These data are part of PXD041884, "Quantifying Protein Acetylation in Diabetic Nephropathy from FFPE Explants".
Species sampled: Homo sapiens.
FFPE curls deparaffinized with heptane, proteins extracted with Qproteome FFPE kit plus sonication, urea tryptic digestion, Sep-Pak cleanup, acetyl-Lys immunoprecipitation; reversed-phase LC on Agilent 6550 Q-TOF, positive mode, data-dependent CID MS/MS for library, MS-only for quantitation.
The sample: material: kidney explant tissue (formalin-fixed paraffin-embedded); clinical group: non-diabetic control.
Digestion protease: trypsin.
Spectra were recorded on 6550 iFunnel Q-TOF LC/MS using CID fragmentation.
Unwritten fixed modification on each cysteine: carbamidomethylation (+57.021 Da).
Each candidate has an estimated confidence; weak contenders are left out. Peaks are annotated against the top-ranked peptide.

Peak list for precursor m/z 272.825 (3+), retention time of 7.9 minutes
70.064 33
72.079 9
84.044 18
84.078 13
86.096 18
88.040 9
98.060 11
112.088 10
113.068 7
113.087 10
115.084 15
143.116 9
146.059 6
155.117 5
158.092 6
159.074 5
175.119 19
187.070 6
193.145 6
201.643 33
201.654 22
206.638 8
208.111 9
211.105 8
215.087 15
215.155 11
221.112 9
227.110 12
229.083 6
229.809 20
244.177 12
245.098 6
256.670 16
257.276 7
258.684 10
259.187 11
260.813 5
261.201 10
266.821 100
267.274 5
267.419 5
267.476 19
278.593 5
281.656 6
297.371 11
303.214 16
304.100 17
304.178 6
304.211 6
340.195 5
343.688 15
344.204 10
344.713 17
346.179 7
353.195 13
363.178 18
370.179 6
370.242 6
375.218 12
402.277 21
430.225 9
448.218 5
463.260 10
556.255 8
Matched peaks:
175.12: y1 +R
303.21: y2 +K
402.28: y3 +V
201.64: y3(2+)
229.81: y6(3+) +GDI
187.07: b2 +EG
158.09: y1-NH3
159.07: a2
266.82: precursor-H2O(3+)
72.08: imm(V)
84.04: imm(E-H2O)
86.10: imm(L/I)
88.04: imm(D)
Possible peptides:
1) EGDIVKR [fair]
Measured neutral mass: 815.453 Da